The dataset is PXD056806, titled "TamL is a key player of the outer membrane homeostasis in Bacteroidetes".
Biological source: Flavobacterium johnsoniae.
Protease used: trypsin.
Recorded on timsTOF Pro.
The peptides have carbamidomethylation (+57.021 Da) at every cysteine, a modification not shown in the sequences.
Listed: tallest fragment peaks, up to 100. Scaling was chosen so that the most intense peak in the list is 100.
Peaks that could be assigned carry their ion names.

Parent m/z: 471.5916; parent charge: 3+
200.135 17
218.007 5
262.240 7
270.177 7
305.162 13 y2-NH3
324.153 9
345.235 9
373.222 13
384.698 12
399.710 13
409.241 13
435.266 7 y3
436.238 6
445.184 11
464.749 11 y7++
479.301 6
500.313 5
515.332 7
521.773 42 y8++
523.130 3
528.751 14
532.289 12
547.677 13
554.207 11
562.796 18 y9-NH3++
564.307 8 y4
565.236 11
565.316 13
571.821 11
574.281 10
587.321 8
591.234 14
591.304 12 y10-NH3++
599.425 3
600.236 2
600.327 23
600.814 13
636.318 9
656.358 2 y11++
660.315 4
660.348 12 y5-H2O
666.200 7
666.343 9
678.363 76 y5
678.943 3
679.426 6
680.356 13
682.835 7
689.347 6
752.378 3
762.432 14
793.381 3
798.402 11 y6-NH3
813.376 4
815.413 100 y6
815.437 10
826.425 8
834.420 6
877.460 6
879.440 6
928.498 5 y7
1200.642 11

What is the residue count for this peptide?
Length: 12 residues.

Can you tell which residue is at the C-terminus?
R, arginine.

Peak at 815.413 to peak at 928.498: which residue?
The difference is 113.085, which corresponds to leucine or isoleucine (L/I), residue mass 113.084.

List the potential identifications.
1. TLGVNIHNEIFR, probability 99%

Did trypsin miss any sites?
Count: 0.

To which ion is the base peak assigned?
At m/z 815.413: y6, corresponding to the last 6 residues (HNEIFR), charge 1+.

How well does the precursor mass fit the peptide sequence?
Using the theoretical m/z of 471.5930, one obtains an error of -3.0 ppm.